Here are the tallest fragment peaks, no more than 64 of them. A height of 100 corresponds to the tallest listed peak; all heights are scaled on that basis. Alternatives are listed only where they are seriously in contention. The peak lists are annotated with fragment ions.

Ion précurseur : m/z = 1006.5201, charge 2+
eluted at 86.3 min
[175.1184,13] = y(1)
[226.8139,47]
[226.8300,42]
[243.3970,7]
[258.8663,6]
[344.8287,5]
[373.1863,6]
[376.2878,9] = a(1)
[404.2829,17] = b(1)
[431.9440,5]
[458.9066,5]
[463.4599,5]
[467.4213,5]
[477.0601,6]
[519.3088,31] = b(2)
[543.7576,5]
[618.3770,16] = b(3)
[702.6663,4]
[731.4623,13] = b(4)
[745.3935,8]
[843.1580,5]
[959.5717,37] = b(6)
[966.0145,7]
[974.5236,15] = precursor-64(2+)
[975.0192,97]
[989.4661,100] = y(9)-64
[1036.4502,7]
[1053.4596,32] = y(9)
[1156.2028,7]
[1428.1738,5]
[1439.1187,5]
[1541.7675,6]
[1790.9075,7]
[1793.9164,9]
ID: [+304.2071]-VDVLLDPGSFVEM[+15.9949]DR
Certainty: strong, 90%
Elemental formula: C82[13C]7H143N19[15N]2O29S | Precursor mass error: -0.0 ppm | Intensity explained: 48% | Bond coverage: 6 of 14 | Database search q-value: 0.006 | Source protein: Propionyl-CoA carboxylase beta chain (pccB, Q6MGR4) | Species: Bdellovibrio bacteriovorus | Observed mass: 2011.026 Da | Order not fixed by the main ion series: L5-D6, P7-D14

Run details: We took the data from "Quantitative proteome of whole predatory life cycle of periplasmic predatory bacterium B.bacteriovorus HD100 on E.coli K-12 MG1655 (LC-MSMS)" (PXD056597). The sample was sourced from Bdellovibrio bacteriovorus HD100. Proteins were digested with trypsin. MS used: Orbitrap Fusion Lumos.